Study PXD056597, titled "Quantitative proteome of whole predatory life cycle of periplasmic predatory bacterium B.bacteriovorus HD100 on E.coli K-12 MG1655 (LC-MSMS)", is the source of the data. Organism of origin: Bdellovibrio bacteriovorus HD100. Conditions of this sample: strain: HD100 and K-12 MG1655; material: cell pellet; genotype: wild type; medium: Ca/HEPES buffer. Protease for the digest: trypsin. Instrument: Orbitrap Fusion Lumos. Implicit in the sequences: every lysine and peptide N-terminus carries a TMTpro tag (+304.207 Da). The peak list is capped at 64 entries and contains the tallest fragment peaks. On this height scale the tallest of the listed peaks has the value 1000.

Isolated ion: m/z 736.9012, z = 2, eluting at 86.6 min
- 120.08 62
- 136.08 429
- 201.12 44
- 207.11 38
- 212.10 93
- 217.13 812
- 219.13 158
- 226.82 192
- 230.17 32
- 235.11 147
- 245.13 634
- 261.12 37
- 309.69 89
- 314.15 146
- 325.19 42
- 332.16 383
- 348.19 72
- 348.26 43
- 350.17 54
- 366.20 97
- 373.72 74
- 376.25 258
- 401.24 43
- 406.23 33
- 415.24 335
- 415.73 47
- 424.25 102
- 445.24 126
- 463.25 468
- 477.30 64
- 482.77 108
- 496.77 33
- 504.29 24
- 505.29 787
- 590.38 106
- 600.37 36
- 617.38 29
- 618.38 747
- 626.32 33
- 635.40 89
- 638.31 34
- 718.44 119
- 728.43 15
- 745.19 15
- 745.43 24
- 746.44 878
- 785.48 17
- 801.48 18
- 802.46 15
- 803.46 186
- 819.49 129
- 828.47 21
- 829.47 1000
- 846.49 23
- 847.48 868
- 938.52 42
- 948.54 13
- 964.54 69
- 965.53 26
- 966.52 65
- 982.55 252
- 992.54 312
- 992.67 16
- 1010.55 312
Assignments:
219.13	y2
366.20	y3
463.25	y4
626.32	y5
376.25	b1
505.29	b2
618.38	b3
746.44	b4
847.48	b5
1010.55	b6
201.12	y2-H2O
348.19	y3-H2O
445.24	y4-H2O
600.37	b3-H2O
728.43	b4-H2O
829.47	b5-H2O
992.54	b6-H2O
348.26	a1
477.30	a2
590.38	a3
718.44	a4
819.49	a5
982.55	a6
207.11	int. FS-CO
217.13	int. PF-CO
235.11	int. FS
245.13	int. PF
261.12	int. YP
314.15	int. PFS-H2O
332.16	int. PFS
120.08	Imm-F
136.08	Imm-Y
Peptide call: AELQTYPFSI 99%
Chemical formula: C63[13C]7H106N12[15N]2O20 | Theoretical neutral mass: 1471.7883 Da | Precursor error: -0.3 ppm | Intensity explained: 83% | Bonds covered: 8 of 9 | Species: Bdellovibrio bacteriovorus | Measured neutral mass: 1471.788 Da